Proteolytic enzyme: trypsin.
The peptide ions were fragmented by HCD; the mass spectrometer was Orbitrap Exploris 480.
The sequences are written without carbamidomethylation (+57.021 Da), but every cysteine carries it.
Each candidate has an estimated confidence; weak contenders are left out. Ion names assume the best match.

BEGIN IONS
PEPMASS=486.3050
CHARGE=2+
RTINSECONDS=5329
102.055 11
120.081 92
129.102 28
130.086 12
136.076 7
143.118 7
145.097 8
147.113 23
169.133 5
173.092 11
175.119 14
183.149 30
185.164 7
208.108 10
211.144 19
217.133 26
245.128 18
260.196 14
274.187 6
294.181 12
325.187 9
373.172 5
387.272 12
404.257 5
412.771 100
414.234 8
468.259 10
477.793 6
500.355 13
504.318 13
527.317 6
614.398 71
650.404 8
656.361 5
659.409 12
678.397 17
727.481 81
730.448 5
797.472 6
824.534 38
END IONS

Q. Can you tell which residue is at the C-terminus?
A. R (arginine).

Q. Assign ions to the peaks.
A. {"F immonium": 120.081, "y1": 175.119, "internal-PL-28": 183.149, "internal-PL": 211.144, "a2": 217.133, "b2": 245.128, "y2": 274.187, "internal-PLN": 325.187, "y3": 387.272, "y7-17(2+)": 404.257, "y7(2+)": 412.771, "precursor-17(2+)": 477.793, "y4": 500.355, "y5": 614.398, "y6": 727.481, "y7": 824.534}

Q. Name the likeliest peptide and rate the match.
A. FPLNLLVR
Posterior probability: 99%
Competing matches: -
Looks chimeric with: TAVAAIEAAGGSVVKL, 3+, precursor 486.28. Ions: b2 173.092, y2 260.196, b5 414.234, b6 527.317, b7 656.361, y7 659.409, y8 730.448